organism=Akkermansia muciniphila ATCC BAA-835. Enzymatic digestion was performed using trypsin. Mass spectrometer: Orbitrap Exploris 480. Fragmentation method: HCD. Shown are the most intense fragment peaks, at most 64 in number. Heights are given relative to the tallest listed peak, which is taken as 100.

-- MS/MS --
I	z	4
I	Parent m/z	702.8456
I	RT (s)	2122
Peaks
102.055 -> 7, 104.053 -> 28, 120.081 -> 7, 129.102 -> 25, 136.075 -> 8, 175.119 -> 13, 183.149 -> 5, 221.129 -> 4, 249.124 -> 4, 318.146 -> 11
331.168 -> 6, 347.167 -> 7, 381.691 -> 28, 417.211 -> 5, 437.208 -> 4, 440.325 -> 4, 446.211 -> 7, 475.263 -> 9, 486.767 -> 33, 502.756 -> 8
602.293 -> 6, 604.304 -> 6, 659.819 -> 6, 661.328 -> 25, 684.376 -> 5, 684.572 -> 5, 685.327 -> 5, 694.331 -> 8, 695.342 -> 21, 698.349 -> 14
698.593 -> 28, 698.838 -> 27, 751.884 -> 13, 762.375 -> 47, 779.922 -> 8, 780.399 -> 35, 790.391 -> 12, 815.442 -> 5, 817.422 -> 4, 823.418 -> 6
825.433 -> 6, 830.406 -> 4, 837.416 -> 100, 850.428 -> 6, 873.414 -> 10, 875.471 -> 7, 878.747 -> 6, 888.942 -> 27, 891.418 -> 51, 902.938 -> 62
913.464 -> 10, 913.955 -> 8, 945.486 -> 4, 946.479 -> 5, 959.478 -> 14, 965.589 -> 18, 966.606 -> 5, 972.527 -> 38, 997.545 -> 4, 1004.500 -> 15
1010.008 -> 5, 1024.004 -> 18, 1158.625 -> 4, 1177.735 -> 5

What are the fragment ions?
102.055 is Imm-E, 104.053 is Imm-M, 136.075 is Imm-Y, 175.119 is y1, 331.168 is y6^2+, 347.167 is y3, 381.691 is y7^2+, 437.208 is y8-18^2+, 446.211 is y8^2+, 475.263 is y4, 502.756 is y9^2+, 602.293 is b15^3+, 604.304 is y5, 659.819 is b10^2+, 661.328 is y6, 695.342 is b11^2+, 698.349 is p-18^4+, 698.593 is p-17^4+, 698.838 is p-17^4+ 13C, 751.884 is b12^2+, 762.375 is y7, 780.399 is b13^2+, 830.406 is y22^3+, 837.416 is b14^2+, 873.414 is y8-18, 878.747 is b23^3+, 891.418 is y8, 902.938 is b15^2+, 959.478 is b16^2+, 1004.500 is y9, 1024.004 is b17^2+

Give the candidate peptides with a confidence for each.
YRLPERGEWMALGNMLETGEKGDR [99%]